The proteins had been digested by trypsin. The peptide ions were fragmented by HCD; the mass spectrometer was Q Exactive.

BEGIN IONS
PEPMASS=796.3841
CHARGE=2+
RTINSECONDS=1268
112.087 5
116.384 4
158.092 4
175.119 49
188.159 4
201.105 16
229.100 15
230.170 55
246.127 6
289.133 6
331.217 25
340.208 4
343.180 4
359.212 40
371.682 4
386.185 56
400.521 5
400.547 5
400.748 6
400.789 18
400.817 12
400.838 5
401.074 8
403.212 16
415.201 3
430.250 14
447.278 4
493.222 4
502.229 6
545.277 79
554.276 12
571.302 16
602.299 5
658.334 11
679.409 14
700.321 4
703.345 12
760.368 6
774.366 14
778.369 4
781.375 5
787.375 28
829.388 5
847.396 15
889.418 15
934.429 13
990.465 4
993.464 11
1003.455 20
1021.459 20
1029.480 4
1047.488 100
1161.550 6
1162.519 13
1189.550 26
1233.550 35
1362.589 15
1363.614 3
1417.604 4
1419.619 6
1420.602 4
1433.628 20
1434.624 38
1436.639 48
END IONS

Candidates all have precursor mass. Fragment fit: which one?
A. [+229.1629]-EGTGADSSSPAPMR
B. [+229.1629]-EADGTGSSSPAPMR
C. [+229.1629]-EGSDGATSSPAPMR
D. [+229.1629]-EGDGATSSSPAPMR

Candidate B, [+229.1629]-EADGTGSSSPAPMR.

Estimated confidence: near certain, 99%
Fragment ions:
175.119,y1
403.212,y3
571.302,y5
658.334,y6
889.418,y9
990.465,y10
1047.488,y11
1162.519,y12
1233.550,y13
359.212,b1
430.250,b2
545.277,b3
602.299,b4
703.345,b5
760.368,b6
847.396,b7
934.429,b8
1021.459,b9
1189.550,b11
158.092,y1-NH3
289.133,y2-NH3
386.185,y3-NH3
554.276,y5-NH3
1029.480,y11-H2O
829.388,b7-H2O
1003.455,b9-H2O
331.217,a1
993.464,a9
1161.550,a11
787.375,precursor-H2O(2+)
201.105,int(PM-CO)
229.100,int(PM)
112.087,imm R-NH3
230.170,whole tag